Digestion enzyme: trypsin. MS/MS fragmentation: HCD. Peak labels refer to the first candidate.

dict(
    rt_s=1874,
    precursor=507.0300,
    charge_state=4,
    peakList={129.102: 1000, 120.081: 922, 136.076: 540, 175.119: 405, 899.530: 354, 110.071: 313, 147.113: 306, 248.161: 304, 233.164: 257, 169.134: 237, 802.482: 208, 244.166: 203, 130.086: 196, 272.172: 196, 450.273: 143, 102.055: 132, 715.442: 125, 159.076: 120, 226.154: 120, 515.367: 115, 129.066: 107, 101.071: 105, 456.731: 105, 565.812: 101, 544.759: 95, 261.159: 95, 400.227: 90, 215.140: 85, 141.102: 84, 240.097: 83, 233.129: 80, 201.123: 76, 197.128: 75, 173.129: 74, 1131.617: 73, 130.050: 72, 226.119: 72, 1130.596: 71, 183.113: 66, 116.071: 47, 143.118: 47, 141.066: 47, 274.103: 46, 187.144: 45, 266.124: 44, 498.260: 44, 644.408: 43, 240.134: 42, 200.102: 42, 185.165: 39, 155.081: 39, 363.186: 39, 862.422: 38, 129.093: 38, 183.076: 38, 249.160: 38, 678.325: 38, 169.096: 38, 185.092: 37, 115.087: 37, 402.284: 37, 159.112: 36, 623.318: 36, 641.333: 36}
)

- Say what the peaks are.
  175.119 (y1), 402.284 (y3), 515.367 (y4), 644.408 (y5), 715.442 (y6), 802.482 (y7), 899.530 (y8), 450.273 (y8++), 400.227 (b3), 641.333 (b6), 456.731 (b9++), 623.318 (b6-H2O), 102.055 (Imm-E)

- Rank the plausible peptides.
  KRDPGSVGDTIPSAELVKR (90%)

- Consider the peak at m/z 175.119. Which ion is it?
  You are looking at y1 at m/z 175.119, which corresponds to the last residue (R), charge 1+.

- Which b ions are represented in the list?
  b3, b6 and b9.

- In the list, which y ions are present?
  y1, y3, y4, y5, y6, y7 and y8.